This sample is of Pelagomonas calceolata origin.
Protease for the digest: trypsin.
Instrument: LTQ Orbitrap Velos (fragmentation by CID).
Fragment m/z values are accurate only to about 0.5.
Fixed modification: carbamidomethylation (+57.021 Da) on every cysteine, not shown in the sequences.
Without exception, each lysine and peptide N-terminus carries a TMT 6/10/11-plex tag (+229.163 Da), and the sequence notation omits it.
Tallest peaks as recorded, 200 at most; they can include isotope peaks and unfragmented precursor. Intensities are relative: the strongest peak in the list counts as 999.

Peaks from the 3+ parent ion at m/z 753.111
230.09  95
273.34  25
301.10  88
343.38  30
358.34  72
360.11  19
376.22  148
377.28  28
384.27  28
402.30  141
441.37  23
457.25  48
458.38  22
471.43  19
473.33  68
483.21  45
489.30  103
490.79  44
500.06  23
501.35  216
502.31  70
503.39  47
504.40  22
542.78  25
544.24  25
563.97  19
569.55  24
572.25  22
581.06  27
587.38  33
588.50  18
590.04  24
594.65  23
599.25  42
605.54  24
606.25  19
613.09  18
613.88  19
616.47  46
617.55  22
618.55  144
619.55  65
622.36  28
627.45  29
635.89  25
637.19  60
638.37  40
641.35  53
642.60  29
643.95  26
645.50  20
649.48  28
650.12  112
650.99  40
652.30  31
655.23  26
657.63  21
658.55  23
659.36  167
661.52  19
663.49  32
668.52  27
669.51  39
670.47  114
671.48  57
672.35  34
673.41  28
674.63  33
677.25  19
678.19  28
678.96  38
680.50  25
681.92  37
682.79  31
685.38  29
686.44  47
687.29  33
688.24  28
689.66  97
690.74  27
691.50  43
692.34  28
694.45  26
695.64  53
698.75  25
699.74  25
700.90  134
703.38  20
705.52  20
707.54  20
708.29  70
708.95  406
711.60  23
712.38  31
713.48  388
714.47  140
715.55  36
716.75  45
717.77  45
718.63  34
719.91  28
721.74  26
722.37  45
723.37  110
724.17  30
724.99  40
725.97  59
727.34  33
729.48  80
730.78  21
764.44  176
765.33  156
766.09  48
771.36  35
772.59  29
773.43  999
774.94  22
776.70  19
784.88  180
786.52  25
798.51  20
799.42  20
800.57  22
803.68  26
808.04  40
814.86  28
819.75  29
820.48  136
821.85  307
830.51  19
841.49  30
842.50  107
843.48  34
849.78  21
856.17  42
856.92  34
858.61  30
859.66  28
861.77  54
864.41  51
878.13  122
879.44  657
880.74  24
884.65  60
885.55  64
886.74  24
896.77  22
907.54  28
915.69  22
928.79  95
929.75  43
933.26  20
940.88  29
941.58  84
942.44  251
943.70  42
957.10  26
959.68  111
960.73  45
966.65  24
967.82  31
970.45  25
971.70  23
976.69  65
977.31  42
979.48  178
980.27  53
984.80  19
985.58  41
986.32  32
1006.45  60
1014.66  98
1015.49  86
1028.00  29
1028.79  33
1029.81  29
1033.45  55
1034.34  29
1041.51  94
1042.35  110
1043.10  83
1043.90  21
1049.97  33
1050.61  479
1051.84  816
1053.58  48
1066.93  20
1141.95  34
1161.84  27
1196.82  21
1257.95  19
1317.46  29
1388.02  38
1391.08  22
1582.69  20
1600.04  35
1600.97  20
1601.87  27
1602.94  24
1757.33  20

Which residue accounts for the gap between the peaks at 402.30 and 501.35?
Peak-to-peak difference 99.05; matches valine (V), residue mass 99.07.

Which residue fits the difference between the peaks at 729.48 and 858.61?
Gap of 129.13 observed, consistent with residue mass 129.04 for glutamate (E).

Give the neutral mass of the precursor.
2256.311 Da, found by subtracting 1.00728 from the m/z and multiplying the difference by 3.

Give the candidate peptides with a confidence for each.
ATVPDEVKTELLQSIR, 99%

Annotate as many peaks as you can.
773.43 [y11++], 879.44 [y13++], 713.48 [b5], 821.85 [b11++], 942.44 [b13++], 501.35 [b3], 979.48 [y15++], 659.36 [y9++], 402.30 [b2], 714.47 [b5 isotope], 700.90 [b9++], 878.13 [b12++], 650.12 [b8++ or y9-H2O++], 959.68 [y8], 1042.35 [b15++], 842.50 [b6], 928.79 [y14++], 301.10 [b1], 941.58 [b7], 729.48 [y6], 502.31 [b3 isotope], 616.47 [y5], 960.73 [y8 isotope], 843.48 [b6 isotope], 858.61 [y7], 617.55 [y5 isotope]

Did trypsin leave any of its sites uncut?
1 found, after K8.

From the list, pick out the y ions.
y5, y6, y7, y8, y9, y11, y13, y14 and y15.

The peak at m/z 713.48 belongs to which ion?
That's b5 at m/z 713.48, in other words the first 5 residues (ATVPD), charge 1+.

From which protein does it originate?
Transcription and mRNA export factor ENY2 (PCAL00307_LOCUS10036, A0A7S3ZV17), residues 81 to 96; the same sequence is also encoded elsewhere (other genes: 1).